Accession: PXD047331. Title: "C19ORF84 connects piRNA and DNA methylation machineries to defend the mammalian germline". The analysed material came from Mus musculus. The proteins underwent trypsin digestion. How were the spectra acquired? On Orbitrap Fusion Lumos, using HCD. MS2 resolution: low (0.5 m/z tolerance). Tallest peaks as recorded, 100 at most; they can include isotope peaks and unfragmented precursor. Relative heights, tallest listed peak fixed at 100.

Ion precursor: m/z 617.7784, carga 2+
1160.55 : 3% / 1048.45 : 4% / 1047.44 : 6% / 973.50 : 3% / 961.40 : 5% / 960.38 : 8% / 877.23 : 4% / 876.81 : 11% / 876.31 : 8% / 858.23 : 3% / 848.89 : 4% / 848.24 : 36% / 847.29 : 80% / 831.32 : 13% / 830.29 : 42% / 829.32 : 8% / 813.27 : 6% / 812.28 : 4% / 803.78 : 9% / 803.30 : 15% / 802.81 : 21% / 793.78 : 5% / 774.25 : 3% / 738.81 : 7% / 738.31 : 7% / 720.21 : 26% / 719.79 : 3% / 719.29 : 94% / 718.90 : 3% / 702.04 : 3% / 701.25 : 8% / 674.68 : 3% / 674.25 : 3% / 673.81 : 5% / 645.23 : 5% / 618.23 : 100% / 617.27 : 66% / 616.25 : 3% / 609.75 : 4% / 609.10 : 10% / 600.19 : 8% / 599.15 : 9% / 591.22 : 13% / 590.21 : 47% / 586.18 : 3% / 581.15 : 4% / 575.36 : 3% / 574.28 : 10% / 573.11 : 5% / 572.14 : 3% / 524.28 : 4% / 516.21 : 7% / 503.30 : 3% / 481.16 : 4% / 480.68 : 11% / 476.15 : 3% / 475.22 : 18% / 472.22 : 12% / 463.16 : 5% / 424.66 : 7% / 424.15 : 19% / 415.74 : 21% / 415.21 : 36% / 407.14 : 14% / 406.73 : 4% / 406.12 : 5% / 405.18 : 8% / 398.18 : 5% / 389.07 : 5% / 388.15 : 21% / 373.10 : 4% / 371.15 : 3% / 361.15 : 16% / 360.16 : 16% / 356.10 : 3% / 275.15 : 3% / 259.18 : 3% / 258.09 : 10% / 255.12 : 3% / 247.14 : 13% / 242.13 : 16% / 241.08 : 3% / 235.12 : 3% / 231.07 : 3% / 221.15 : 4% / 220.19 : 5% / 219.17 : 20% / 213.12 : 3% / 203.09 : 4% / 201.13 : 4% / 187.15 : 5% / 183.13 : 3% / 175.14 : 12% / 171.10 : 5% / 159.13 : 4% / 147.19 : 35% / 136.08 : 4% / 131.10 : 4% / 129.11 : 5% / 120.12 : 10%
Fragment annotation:
719.29 → y5
847.29 → y6
590.21 → y4
830.29 → y6-17
415.21 → y6-18^2+
848.24 → y6 iso1
388.15 → b3
424.15 → y6^2+
475.22 → y3
361.15 → y2
360.16 → a3
247.14 → a2
831.32 → y6-17 iso1
591.22 → y4 iso1
175.14 → y1
480.68 → y7^2+
258.09 → b2-17
960.38 → y7
701.25 → y5-18
829.32 → y6-18
516.21 → b4
645.23 → b5
389.07 → b3 iso1
961.40 → y7 iso1
159.13 → immonium W
136.08 → immonium Y
476.15 → y3 iso1
371.15 → b3-17
572.14 → y4-18
275.15 → b2
Hits:
- (pyro)-QYIQEDNWR	99%
PTMs: cyclisation to pyroglutamate on the N-terminus
Calculated monoisotopic mass: 1233.5415 Da
Share of listed intensity explained: 47%
Cleavages seen: 7 of 8
Species: Mus musculus
Neutral mass: 1233.542 Da